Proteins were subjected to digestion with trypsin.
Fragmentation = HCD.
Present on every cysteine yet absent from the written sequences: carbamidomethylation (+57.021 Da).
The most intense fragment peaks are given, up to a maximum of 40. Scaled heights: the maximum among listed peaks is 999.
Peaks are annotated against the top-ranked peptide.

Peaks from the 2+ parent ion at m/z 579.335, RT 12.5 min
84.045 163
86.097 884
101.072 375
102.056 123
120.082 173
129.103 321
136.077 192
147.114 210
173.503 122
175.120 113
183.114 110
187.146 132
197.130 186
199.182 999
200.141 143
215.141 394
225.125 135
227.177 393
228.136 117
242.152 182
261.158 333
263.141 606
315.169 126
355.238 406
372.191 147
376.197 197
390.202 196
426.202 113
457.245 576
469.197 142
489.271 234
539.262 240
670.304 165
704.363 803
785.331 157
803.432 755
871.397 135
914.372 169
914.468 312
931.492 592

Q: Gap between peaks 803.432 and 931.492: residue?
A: The distance between the peaks is 128.060, which fits the residue mass of glutamine (Q), 128.059.

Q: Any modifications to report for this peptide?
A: No modification to report.

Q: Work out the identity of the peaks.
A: y1 +K = 147.114, y2 +N = 261.158, y3 +E = 390.202, y4 +V = 489.271, y6 +SQ = 704.363, y7 +V = 803.432, y8 +Q = 931.492, b2 +LL = 227.177, b3 +Q = 355.238, y1-H2O = 129.103, y3-H2O = 372.191, y8-NH3 = 914.468, y8-H2O++ = 457.245, a2 = 199.182, internal QV-CO = 200.141, internal QV = 228.136, internal LQ = 242.152, internal QVS = 315.169, immonium E-H2O = 84.045, immonium L/I = 86.097, immonium Q = 101.072, immonium E = 102.056

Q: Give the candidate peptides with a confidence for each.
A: LLQVSQVENK, very strong, 99%

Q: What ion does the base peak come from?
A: m/z: 199.182 | Ion: a2 | Description: the first 2 residues (LL), charge 1+, minus CO

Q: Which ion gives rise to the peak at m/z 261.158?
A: The signal at m/z 261.158 is annotated y2: the last 2 residues (NK), charge 1+.